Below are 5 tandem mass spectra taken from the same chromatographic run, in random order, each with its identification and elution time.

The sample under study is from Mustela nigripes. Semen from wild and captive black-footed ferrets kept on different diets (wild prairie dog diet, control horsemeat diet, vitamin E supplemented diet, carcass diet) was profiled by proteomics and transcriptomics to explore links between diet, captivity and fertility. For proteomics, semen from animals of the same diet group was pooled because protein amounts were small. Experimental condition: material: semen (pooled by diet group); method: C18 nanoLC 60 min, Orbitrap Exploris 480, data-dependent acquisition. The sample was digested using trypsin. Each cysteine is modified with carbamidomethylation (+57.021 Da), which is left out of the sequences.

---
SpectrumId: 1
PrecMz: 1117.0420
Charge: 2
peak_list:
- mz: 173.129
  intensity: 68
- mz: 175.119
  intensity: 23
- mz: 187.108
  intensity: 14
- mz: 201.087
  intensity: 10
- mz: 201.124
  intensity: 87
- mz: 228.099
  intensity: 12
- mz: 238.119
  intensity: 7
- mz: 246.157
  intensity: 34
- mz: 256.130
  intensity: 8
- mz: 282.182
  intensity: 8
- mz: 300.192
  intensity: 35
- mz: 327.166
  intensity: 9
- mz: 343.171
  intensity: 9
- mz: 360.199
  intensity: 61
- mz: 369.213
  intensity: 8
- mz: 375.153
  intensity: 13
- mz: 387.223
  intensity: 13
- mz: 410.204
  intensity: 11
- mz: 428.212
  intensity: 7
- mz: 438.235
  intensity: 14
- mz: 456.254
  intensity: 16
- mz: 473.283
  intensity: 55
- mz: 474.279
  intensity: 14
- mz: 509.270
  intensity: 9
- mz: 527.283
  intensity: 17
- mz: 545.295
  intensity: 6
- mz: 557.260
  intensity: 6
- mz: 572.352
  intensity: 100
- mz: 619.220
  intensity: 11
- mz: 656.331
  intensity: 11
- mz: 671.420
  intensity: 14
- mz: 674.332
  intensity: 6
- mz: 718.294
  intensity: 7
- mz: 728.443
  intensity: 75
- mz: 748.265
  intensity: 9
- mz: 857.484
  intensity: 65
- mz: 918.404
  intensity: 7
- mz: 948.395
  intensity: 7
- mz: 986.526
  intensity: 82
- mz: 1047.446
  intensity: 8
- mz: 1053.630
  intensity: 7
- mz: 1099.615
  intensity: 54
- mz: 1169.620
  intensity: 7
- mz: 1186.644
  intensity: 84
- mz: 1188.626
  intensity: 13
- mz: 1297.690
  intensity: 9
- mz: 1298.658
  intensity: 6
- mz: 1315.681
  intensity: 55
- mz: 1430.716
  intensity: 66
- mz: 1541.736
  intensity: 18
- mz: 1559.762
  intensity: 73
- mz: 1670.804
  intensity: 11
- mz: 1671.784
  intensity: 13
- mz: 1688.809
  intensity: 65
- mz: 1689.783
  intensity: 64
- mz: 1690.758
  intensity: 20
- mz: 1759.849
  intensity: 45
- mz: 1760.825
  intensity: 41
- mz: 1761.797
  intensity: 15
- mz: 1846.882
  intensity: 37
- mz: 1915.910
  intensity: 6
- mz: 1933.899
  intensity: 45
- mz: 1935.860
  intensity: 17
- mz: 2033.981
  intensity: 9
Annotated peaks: 175.119 (y1) | 246.157 (y2) | 360.199 (y3) | 473.283 (y4) | 572.352 (y5) | 671.420 (y6) | 728.443 (y7) | 857.484 (y8) | 986.526 (y9) | 1099.615 (y10) | 1186.644 (y11) | 1315.681 (y12) | 1430.716 (y13) | 1559.762 (y14) | 1688.809 (y15) | 1759.849 (y16) | 1846.882 (y17) | 1933.899 (y18) | 201.124 (b2) | 300.192 (b3) | 387.223 (b4) | 545.295 (b6) | 674.332 (b7) | 918.404 (b9) | 1047.446 (b10) | 1760.825 (b17) | 343.171 (y3-NH3) | 1169.620 (y11-NH3) | 1297.690 (y12-H2O) | 1298.658 (y12-NH3) | 1541.736 (y14-H2O) | 1670.804 (y15-H2O) | 1671.784 (y15-NH3) | 1915.910 (y18-H2O) | 282.182 (b3-H2O) | 369.213 (b4-H2O) | 527.283 (b6-H2O) | 656.331 (b7-H2O) | 173.129 (a2) | 187.108 (internal VS) | 201.087 (internal AE) | 375.153 (internal SSAE)
Candidate: SIVSSAEEDESLEEGVVINAR
Reliability: high, 99%
Recorded at 36.4 min

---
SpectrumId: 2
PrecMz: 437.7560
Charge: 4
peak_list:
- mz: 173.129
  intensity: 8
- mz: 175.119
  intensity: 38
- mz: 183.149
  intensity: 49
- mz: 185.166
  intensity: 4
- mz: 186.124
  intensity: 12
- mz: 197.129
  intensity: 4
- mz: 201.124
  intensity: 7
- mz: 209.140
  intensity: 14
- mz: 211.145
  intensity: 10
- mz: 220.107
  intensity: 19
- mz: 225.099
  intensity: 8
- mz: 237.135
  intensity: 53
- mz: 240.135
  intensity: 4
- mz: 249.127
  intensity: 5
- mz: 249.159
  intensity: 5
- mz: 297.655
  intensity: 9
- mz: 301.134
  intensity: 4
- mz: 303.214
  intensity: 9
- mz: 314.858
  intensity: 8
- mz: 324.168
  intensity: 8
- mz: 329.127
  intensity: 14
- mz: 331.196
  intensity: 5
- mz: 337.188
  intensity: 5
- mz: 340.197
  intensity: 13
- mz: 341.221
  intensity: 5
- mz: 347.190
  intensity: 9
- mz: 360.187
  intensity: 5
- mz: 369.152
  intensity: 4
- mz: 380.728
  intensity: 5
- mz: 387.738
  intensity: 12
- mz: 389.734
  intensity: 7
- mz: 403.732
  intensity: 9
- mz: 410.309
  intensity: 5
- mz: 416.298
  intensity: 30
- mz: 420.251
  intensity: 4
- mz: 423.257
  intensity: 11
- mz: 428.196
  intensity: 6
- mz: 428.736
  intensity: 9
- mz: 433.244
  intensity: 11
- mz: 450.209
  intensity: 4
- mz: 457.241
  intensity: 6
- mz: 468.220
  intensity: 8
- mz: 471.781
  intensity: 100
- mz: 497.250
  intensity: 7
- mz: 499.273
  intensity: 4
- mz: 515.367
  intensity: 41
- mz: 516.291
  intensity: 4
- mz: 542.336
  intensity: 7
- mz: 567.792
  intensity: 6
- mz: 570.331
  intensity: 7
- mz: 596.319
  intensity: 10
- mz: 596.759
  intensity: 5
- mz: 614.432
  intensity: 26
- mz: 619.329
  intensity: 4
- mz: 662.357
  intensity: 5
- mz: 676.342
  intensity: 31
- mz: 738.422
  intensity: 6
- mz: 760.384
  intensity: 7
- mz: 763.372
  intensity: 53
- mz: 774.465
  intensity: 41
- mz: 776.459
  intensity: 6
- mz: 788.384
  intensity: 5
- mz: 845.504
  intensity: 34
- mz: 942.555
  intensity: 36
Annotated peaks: 175.119 (y1) | 303.214 (y2) | 416.298 (y3) | 515.367 (y4) | 614.432 (y5) | 774.465 (y6) | 387.738 (y6 2+) | 845.504 (y7) | 423.257 (y7 2+) | 942.555 (y8) | 471.781 (y8 2+) | 314.858 (y8 3+) | 237.135 (b2) | 324.168 (b3) | 468.220 (b5) | 596.319 (b6) | 347.190 (b7 2+) | 403.732 (b8 2+) | 567.792 (b11 2+) | 450.209 (b5-H2O) | 676.342 (b7-NH3) | 209.140 (a2) | 183.149 (internal PI-CO) | 186.124 (internal GK) | 211.145 (internal PI) | 225.099 (internal HS) | 329.127 (internal PAC) | 360.187 (internal SSGK) | 369.152 (internal HSSG) | 428.196 (internal PACV)
Candidate: VHSSGKPIPACVVLKR
Reliability: high, 99%
Recorded at 11.5 min

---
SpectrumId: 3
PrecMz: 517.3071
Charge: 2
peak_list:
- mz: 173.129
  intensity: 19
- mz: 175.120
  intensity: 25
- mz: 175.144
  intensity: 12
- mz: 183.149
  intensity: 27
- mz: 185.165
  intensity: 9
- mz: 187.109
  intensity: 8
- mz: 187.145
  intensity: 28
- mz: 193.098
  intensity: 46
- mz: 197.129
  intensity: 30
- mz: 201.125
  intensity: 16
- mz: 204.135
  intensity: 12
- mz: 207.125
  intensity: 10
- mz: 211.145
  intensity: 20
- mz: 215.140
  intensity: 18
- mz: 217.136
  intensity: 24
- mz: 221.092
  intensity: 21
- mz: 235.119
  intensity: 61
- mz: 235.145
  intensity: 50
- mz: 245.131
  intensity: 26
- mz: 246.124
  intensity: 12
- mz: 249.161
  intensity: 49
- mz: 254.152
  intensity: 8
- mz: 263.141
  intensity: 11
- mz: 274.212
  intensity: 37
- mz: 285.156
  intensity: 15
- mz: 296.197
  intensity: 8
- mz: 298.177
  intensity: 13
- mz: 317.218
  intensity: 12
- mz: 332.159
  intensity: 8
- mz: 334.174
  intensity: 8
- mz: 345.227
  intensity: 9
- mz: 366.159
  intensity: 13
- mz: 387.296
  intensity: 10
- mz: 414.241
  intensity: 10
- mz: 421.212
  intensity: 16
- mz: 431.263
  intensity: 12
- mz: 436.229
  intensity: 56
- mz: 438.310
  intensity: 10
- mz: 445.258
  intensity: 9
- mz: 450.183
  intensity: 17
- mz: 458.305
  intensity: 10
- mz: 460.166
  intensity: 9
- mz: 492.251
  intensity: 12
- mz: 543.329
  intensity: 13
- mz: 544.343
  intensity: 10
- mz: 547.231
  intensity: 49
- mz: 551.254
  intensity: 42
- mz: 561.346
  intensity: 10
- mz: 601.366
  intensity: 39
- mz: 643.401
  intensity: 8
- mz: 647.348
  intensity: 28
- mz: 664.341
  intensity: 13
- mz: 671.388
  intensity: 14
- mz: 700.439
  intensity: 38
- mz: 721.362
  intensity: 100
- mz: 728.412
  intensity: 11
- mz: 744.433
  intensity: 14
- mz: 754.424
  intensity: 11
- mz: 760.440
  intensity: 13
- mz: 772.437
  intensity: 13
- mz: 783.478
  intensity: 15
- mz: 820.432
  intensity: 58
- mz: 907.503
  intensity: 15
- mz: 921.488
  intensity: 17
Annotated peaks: 204.135 (y2) | 317.218 (y3) | 431.263 (y4) | 544.343 (y5) | 601.366 (y6) | 700.439 (y7) | 221.092 (b2) | 334.174 (b3) | 187.109 (y2-NH3) | 414.241 (y4-NH3) | 193.098 (a2)
Candidate: GYIVGINLGK
Reliability: high, 99%
Recorded at 31.8 min

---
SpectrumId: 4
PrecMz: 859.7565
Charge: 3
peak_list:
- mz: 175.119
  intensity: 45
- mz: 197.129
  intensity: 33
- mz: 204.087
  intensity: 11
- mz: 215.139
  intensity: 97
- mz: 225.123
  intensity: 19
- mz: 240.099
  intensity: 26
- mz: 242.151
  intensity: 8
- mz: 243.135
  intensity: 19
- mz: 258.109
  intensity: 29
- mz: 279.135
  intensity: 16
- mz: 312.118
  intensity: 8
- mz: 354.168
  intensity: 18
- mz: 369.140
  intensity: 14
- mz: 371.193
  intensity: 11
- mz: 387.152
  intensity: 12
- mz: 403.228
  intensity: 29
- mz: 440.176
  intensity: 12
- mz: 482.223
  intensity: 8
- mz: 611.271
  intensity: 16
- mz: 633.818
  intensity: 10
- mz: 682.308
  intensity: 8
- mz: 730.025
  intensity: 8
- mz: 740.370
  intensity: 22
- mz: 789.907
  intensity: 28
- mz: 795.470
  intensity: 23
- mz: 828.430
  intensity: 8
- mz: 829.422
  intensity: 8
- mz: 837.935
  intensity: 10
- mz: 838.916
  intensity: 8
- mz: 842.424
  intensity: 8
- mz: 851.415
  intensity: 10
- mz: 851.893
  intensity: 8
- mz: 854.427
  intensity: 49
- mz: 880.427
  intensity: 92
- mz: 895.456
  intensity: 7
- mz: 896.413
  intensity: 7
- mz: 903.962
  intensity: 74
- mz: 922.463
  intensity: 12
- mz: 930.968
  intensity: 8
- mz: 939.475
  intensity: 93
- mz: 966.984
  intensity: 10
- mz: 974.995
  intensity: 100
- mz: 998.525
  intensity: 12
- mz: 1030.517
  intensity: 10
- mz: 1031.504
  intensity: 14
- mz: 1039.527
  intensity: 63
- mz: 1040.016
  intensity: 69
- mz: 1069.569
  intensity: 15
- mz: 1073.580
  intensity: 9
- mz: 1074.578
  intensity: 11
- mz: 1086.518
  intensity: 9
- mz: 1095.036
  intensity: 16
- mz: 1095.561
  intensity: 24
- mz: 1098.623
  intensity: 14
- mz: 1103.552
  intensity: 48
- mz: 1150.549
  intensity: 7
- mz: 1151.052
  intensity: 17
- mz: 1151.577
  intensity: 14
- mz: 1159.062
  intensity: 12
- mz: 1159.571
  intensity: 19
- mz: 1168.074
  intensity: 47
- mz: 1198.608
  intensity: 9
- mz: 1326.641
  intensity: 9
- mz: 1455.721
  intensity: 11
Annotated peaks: 175.119 (y1) | 403.228 (y3) | 880.427 (y7) | 1151.577 (y9) | 740.370 (y12 2+) | 789.907 (y13 2+) | 854.427 (y14 2+) | 903.962 (y15 2+) | 939.475 (y16 2+) | 974.995 (y17 2+) | 1039.527 (y18 2+) | 1103.552 (y19 2+) | 1168.074 (y20 2+) | 243.135 (b2) | 1030.517 (b18 2+) | 895.456 (y15-NH3 2+) | 930.968 (y16-NH3 2+) | 1095.036 (y19-NH3 2+) | 1159.062 (y20-H2O 2+) | 1159.571 (y20-NH3 2+) | 225.123 (b2-H2O) | 354.168 (b3-H2O) | 482.223 (b4-H2O) | 611.271 (b5-H2O) | 682.308 (b6-H2O) | 215.139 (a2) | 240.099 (internal EQ-H2O) | 242.151 (internal QL) | 258.109 (internal EQ) | 369.140 (internal EQE-H2O) | 371.193 (internal IEQ) | 387.152 (internal EQE)
Candidate: EIEQEAAVEVSQLRDPQHDLDR
Reliability: high, 99%
Recorded at 31.0 min

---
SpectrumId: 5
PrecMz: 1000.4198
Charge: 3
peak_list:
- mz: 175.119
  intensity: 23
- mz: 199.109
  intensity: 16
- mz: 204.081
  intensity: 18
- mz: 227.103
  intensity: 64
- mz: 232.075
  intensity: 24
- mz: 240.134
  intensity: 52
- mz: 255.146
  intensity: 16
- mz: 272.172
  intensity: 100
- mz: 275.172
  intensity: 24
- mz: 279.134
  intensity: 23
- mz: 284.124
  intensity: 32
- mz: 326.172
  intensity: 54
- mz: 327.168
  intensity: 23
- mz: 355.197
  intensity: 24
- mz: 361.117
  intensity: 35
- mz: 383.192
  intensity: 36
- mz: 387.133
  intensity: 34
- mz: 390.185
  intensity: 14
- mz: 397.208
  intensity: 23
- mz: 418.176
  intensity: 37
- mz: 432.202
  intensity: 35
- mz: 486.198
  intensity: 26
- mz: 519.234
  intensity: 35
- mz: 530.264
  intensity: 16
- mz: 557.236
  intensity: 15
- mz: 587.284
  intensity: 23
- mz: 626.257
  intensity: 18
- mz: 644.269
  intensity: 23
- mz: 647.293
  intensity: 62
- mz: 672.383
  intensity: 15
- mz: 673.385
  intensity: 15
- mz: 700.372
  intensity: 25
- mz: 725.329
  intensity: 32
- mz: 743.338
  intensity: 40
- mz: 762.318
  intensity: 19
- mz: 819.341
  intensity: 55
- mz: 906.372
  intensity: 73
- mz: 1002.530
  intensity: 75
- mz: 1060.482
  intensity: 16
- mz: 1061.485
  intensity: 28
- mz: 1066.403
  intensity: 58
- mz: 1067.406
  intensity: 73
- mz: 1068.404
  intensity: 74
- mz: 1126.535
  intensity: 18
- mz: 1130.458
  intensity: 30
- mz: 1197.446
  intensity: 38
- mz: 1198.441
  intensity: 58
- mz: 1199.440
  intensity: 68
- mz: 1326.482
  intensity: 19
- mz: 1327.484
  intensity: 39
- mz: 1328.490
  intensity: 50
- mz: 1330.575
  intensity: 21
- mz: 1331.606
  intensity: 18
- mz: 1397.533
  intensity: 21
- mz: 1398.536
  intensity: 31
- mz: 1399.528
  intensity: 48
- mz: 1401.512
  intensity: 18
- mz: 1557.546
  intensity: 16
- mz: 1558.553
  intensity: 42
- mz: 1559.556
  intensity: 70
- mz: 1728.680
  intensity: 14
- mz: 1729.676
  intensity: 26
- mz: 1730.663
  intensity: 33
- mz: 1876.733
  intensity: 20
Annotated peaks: 175.119 (y1) | 272.172 (y2) | 432.202 (y3) | 519.234 (y4) | 647.293 (y5) | 762.318 (y6) | 819.341 (y7) | 906.372 (y8) | 1066.403 (y9) | 1197.446 (y10) | 1326.482 (y11) | 1397.533 (y12) | 1557.546 (y13) | 418.176 (b4) | 644.269 (b6) | 743.338 (b7) | 255.146 (y2-NH3) | 240.134 (b3-H2O) | 626.257 (b6-H2O) | 725.329 (b7-H2O) | 284.124 (internal PEG) | 326.172 (internal PEV) | 361.117 (internal CAE) | 383.192 (internal VPEG) | 387.133 (internal CPE) | 486.198 (internal VCPE) | 530.264 (internal PEGVF) | 587.284 (internal PEGVFG) | 1067.406 (y9 iso1) | 1068.404 (y9 iso2) | 1398.536 (y12 iso1) | 1399.528 (y12 iso2)
Candidate: ASVCPEVPEGVFGICAEMCSGDQSCPR
Reliability: high, 99%
Recorded at 41.3 min